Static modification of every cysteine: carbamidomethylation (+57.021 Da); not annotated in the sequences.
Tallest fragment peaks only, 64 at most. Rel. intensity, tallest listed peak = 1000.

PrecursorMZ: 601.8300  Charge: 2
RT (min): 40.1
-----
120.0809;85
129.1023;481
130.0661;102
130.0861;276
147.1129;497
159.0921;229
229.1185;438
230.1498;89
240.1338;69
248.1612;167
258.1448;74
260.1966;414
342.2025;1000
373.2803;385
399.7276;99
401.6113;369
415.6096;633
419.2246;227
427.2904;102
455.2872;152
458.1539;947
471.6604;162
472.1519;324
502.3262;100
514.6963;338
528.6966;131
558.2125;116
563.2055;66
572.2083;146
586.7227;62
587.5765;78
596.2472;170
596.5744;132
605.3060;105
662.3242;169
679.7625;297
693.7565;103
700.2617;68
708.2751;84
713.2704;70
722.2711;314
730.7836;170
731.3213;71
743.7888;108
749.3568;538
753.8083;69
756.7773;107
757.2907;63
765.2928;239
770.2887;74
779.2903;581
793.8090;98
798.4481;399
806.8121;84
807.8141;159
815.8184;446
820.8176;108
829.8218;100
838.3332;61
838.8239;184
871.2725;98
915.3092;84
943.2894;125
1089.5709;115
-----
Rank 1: IGSFPDLQGIR, fairly high
Modified residues: none | Molecular formula: C54H87N15O16 | Mass error: -0.1 ppm | Share of listed intensity explained: 7% | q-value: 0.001 | Order not shown by the fragments: G2-S3, P5-R11
Identified fragments:
  120.0809 F immonium
  230.1498 a(3)
  240.1338 b(3)-18
  258.1448 b(3)
  399.7276 y(7)^2
  798.4481 y(7)
  1089.5709 y(10)

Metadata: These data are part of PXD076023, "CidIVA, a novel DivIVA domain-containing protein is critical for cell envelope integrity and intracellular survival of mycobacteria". Sample details: organism: Mycobacterium smegmatis; material: cell lysate immunoprecipitate; treatment: anti-FLAG pull-down; time: 12 h growth. Enzyme used for proteolysis: trypsin. Instrument used: orbitrap. Fragmentation used: HCD.